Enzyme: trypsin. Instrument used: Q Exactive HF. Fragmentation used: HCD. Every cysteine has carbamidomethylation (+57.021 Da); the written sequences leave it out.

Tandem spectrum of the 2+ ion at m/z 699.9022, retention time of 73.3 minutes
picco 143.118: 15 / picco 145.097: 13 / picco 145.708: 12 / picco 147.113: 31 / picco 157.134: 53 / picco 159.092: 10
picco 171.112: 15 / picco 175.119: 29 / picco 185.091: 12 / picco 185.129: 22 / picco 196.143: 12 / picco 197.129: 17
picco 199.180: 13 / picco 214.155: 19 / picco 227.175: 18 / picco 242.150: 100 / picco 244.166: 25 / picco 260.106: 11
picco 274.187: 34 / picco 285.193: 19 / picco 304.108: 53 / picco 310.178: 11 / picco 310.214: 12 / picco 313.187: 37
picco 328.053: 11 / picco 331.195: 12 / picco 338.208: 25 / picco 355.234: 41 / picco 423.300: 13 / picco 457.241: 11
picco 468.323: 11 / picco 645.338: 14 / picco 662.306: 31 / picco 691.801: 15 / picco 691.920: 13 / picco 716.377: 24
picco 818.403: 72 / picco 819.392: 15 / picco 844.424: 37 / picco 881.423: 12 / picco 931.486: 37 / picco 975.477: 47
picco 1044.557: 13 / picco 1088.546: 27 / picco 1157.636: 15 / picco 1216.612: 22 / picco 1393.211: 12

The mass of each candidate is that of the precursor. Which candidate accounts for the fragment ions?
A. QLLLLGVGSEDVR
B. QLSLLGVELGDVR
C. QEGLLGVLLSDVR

Choice A, QLLLLGVGSEDVR.

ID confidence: very strong
Assigned peaks:
  175.12 y1+
  214.16 a2+
  242.15 b2+
  274.19 y2+
  338.21 b3-NH3+
  355.23 b3+
  457.24 y9-H2O++
  468.32 b4+
  662.31 y6+
  818.40 y8+
  931.49 y9+
  1044.56 y10+
  1157.64 y11+
Likely interfering peptide: ALGALMQAWAGSPK (2+, m/z 700.87): y1+ 147.11, b2+ 185.13, y2+ 244.17, b4+ 313.19, y3+ 331.20, y6+ 645.34, y7+ 716.38, y9+ 975.48, y12+ 1216.61